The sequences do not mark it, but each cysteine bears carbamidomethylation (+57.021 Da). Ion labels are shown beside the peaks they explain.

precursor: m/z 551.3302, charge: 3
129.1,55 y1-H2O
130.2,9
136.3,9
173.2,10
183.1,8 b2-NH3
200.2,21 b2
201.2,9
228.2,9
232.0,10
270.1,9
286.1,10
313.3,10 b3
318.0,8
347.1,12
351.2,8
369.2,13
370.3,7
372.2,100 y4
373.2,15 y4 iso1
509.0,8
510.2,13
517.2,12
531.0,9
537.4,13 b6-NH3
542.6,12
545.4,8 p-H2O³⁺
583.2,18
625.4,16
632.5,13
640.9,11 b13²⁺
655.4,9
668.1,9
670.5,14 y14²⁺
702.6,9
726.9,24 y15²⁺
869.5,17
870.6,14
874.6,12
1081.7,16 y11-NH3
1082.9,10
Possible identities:
1. AKLVAALDAALKDPGAK 0.90
Modifications: none | Bonds covered: 3 of 16 | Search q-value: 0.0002 | Neutral mass: 1650.969 Da | Order not fixed by the main ion series: A1-K2, V4-D13, P14-K17

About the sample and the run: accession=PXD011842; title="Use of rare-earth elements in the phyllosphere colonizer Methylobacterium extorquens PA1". The sample was obtained from Methylorubrum extorquens PA1. Experimental condition: strain: PA1; material: bacterial cells; setting: in planta (Arabidopsis thaliana phyllosphere). Peptides were produced with trypsin as the protease. The peptide ions were fragmented by HCD; the mass spectrometer was Orbitrap Fusion. The fragment scans are low resolution (about ±0.5 m/z).